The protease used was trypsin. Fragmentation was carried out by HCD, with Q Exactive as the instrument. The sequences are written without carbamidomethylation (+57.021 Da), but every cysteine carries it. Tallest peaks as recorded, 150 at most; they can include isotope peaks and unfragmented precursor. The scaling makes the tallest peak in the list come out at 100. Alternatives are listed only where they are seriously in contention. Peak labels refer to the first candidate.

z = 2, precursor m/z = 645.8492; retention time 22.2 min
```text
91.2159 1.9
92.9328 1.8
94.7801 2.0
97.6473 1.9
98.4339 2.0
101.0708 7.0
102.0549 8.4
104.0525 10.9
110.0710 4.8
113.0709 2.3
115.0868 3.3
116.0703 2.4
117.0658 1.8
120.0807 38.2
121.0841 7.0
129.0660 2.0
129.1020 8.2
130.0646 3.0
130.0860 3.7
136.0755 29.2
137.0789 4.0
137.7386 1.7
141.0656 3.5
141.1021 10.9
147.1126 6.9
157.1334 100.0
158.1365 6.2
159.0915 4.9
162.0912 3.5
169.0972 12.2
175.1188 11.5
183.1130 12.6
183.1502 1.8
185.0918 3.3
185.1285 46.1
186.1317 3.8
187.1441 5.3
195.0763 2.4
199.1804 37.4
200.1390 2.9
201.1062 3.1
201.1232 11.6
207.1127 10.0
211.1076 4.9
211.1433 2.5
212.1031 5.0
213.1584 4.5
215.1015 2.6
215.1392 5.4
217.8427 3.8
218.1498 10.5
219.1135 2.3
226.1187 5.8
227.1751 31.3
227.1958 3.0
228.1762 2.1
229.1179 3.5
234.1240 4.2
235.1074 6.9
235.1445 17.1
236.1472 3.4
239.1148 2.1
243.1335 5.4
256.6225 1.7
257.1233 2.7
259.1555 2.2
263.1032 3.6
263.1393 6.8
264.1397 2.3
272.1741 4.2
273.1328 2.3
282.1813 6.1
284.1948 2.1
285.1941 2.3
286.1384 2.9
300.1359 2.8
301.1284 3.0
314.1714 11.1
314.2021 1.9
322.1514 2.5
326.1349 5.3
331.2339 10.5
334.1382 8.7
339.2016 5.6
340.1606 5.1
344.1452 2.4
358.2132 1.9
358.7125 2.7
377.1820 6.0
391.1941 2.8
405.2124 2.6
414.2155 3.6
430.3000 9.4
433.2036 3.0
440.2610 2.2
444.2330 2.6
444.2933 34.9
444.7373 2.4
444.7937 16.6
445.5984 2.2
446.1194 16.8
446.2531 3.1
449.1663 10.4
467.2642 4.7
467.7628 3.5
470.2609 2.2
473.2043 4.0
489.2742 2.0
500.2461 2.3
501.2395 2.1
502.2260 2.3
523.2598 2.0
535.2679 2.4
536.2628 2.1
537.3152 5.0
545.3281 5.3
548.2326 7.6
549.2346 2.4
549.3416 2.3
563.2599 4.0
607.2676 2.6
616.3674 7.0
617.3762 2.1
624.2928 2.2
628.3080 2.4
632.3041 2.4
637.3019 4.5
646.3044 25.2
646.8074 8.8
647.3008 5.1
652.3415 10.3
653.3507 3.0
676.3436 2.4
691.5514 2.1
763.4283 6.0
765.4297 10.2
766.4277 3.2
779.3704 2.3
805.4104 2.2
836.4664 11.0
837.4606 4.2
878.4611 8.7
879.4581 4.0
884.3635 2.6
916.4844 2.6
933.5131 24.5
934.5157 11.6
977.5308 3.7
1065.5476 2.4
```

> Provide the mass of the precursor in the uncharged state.
Using (m/z − 1.00728) × 2, the mass is 1289.684 Da.

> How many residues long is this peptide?
A total of 12 residues.

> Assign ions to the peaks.
| m/z | ion |
|---|---|
| 147.1126 | y1 |
| 218.1498 | y2 |
| 331.2339 | y3 |
| 430.3000 | y4 |
| 545.3281 | y5 |
| 616.3674 | y6 |
| 763.4283 | y7 |
| 878.4611 | y8 |
| 977.5308 | y9 |
| 185.1285 | b2 |
| 314.1714 | b3 |
| 129.1020 | y1-H2O |
| 130.0860 | y1-NH3 |
| 200.1390 | y2-H2O |
| 201.1232 | y2-NH3 |
| 157.1334 | a2 |
| 284.1948 | int(VLA) |
| 286.1384 | int(ADV) |
| 326.1349 | int(EVD-H2O) |
| 334.1382 | int(DFA) |
| 344.1452 | int(EVD) |
| 449.1663 | int(DFAD) |
| 102.0549 | immonium E |
| 120.0807 | immonium F |
| 121.0841 | immonium F 13C |
| 158.1365 | a2 13C |
| 186.1317 | b2 13C |
| 617.3762 | y6 13C |
| 879.4581 | y8 13C |

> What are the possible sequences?
AIEVDFADVLAK - very strong

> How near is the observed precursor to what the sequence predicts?
A theoretical m/z of 645.8506 puts the error at -2.2 ppm.

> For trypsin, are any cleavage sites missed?
Zero missed sites.